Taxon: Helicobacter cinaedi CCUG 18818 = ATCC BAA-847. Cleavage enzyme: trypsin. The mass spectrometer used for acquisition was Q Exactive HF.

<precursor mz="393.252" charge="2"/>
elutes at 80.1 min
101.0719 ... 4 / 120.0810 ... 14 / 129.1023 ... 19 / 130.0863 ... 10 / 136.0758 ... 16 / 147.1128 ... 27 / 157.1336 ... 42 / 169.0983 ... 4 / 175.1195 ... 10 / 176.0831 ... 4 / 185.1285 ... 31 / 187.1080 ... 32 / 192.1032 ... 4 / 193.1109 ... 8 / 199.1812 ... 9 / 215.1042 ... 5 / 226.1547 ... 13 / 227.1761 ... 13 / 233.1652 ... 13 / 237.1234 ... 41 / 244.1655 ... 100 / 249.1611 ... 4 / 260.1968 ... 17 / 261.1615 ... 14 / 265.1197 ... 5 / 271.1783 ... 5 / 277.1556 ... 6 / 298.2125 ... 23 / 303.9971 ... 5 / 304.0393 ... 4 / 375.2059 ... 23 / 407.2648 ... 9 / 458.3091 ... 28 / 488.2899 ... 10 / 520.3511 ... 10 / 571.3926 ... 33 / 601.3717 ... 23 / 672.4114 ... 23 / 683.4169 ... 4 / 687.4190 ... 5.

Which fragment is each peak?
y1 +K = 147.1128, y2 +P = 244.1655, y3 +M = 375.2059, y4 +L = 488.2899, y5 +L = 601.3717, y6 +A = 672.4114, b2 +LA = 185.1285, b3 +L = 298.2125, y1-H2O = 129.1023, y1-NH3 = 130.0863, y2-H2O = 226.1547, a2 = 157.1336, internal LL-CO = 199.1812, internal LL = 227.1761

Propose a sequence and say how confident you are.
LALLMPK 99%

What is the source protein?
Periplasmic protein (HCBAA847_0190, A0AAI8MKM8), residues 110 to 116.

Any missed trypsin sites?
Count: 0.

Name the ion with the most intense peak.
The peak at m/z 244.1655 is y2: the last 2 residues (PK), charge 1+.

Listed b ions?
b2 and b3.